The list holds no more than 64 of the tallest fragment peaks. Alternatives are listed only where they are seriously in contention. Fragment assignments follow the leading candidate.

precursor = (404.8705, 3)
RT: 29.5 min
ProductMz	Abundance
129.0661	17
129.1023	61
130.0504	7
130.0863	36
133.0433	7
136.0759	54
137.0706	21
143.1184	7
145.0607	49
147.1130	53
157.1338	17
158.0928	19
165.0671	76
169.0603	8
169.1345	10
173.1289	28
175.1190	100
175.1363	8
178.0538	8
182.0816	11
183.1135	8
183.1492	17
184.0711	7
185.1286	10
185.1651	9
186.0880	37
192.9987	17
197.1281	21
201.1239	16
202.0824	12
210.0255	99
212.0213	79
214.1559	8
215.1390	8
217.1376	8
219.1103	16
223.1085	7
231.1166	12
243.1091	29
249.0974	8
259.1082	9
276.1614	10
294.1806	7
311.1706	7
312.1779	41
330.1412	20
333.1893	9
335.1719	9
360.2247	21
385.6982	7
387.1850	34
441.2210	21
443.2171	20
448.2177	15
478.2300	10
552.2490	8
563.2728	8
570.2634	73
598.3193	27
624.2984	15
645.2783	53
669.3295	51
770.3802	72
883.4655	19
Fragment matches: 175.1190 (y1), 312.1779 (y2), 441.2210 (y3), 570.2634 (y4), 669.3295 (y5), 335.1719 (y5^2), 770.3802 (y6), 385.6982 (y6^2), 883.4655 (y7), 145.0607 (b2), 202.0824 (b3), 330.1412 (b4), 158.0928 (y1-NH3), 552.2490 (y4-H2O), 184.0711 (b3-H2O), 243.1091 (int(GGQ))
Candidate: SGGQITVEEHR (99%)
Modified residues: none
Chemical formula: C49H81N17O19
Calculated monoisotopic mass: 1211.5895 Da
Precursor mass error: +0.2 ppm
Share of listed intensity explained: 34%
Bond coverage: 9 of 10
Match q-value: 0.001
Source protein: Tryptophan--tRNA ligase, cytoplasmic (A0A8R1WEP8)
Position in protein: 310-320
Species: Bombyx mori
Measured neutral mass: 1211.590 Da
Cleavage: one end was not made by the enzyme
Order taken from the database: S1-G2

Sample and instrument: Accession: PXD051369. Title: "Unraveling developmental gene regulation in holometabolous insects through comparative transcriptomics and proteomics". The biological material was derived from Bombyx mori. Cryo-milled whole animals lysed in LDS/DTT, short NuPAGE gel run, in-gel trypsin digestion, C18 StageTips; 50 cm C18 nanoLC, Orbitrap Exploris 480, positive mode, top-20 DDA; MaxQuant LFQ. Recorded for this sample: material: whole animal; time: egg, freshly laid (white); stage: egg. The protein sample was treated with trypsin for digestion. Mass spectrometer: Orbitrap Exploris 480. Fragmentation method: HCD.